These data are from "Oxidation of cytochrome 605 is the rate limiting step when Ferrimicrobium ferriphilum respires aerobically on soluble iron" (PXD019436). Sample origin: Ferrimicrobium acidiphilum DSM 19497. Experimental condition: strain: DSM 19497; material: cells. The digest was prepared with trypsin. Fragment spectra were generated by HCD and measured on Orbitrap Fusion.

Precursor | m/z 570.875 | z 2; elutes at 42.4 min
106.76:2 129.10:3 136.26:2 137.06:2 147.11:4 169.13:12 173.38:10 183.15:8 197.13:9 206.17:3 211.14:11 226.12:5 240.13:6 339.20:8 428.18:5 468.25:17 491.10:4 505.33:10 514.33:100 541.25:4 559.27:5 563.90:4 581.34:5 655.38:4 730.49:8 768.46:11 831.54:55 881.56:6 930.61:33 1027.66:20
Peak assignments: 147.11: y1; 730.49: y6; 831.54: y7; 930.61: y8; 1027.66: y9; 514.33: y9^2; 211.14: b2; 655.38: b6; 768.46: b7; 881.56: b8; 129.10: y1-H2O; 505.33: y9-H2O^2; 183.15: a2; 169.13: int(PV-CO); 197.13: int(PV)
Hits:
#1 IPVTMLILIK: 99%
Modified residues: none
Chemical formula: C55H101N11O12S
Share of listed intensity explained: 78%
Protein's organism: Ferrimicrobium acidiphilum
Stretches of unproven order: M5-L6